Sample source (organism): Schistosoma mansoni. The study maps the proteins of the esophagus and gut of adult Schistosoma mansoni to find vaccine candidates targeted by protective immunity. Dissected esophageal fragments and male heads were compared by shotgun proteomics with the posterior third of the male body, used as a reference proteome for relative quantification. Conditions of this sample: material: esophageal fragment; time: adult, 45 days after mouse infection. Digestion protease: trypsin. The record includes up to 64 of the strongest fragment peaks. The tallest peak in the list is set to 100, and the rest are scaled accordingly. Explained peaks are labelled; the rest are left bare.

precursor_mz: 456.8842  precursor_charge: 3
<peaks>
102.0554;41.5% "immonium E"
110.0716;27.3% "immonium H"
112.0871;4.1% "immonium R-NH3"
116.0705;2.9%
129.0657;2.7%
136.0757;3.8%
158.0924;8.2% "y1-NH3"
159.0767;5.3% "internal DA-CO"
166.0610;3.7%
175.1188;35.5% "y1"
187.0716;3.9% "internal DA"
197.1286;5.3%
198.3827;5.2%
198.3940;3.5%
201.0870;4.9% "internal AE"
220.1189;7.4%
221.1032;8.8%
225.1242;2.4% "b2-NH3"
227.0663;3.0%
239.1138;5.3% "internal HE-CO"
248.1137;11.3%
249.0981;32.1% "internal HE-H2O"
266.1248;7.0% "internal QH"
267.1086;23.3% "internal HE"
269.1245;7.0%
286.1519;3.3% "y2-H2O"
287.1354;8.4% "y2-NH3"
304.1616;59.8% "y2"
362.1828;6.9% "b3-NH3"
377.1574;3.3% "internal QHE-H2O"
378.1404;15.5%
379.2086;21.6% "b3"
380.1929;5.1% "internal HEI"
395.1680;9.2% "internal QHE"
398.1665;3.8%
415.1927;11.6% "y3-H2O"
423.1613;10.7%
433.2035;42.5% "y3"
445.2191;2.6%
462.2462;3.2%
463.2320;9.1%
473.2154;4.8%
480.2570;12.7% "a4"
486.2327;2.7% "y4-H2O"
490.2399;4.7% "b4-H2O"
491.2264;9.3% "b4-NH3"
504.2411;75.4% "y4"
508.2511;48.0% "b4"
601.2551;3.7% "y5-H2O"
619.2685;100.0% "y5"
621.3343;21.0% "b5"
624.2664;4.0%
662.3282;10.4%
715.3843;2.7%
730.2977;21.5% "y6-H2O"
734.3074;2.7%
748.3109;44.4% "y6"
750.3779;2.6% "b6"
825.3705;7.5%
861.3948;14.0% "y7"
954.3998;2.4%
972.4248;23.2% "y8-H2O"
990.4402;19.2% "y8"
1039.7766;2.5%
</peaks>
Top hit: IQHEIEDAEER
Estimated probability: 0.99
Modified residues: none; Error: -0.7 ppm; Share of listed intensity explained: 84%; Bond coverage: 8 of 10